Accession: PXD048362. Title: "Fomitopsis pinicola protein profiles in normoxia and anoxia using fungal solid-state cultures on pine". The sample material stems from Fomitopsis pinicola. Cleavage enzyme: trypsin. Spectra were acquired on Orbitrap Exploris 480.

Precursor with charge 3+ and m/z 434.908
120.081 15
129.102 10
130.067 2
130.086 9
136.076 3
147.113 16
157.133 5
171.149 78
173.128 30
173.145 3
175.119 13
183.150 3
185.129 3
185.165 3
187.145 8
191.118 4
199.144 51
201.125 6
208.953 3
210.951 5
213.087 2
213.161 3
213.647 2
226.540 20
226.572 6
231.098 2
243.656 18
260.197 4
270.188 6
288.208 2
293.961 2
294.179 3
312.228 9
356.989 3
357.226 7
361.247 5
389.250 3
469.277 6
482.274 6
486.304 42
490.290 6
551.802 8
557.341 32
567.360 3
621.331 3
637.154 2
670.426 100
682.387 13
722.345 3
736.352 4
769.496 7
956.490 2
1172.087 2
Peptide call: SIRPLDMETIK
Assignment confidence: 0.99
PTMs: none
Theoretical neutral mass: 1301.7013 Da
Intensity explained: 20%
Precursor neutral mass: 1301.702 Da
Order not fixed by the main ion series: S1-I2, P4-L5
What each peak is:
mz,ion
129.10,y1-H2O
130.09,y1-NH3
147.11,y1
173.13,a2
201.13,b2
260.20,y2
357.23,b3
361.25,y3
490.29,y4
551.80,y9²⁺
567.36,b5
621.33,y5
682.39,b6
736.35,y6
Probable second peptide in the scan: VVLAPLTR (2+, m/z 434.78): y1 175.12, b2 199.14, b3 312.23, y3 389.25, y4 486.30, y5 557.34, y6 670.43, y7 769.50